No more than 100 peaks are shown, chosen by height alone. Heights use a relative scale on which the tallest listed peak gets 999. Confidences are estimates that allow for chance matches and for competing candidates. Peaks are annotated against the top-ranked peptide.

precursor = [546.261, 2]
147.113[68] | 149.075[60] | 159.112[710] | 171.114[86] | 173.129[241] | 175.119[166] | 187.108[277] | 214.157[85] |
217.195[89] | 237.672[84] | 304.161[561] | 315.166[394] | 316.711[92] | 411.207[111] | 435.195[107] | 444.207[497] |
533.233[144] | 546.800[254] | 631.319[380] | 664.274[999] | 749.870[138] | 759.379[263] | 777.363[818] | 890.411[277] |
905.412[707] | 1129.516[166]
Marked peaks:
y1 +R 175.119
y2 +E 304.161
y4 +ND 533.233
y5 +M 664.274
y6 +I 777.363
y7 +Q 905.412
b2 +SV 187.108
b3 +Q 315.166
y7-H2O^2 444.207
a2 159.112
Best hit: SVQIMNDER
Probability correct: 0.99
Modified residues: none; Theoretical neutral mass: 1090.5077 Da; Explained intensity: 68%; Bonds covered: 6 of 8; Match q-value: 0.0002; Observed mass: 1090.507 Da; Stretches of unproven order: S1-V2, N6-D7

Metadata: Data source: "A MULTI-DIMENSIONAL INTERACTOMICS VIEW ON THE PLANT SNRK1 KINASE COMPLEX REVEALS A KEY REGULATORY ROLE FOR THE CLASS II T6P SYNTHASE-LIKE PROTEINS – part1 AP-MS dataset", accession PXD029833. The origin of the sample is Arabidopsis thaliana. The digesting enzyme was trypsin.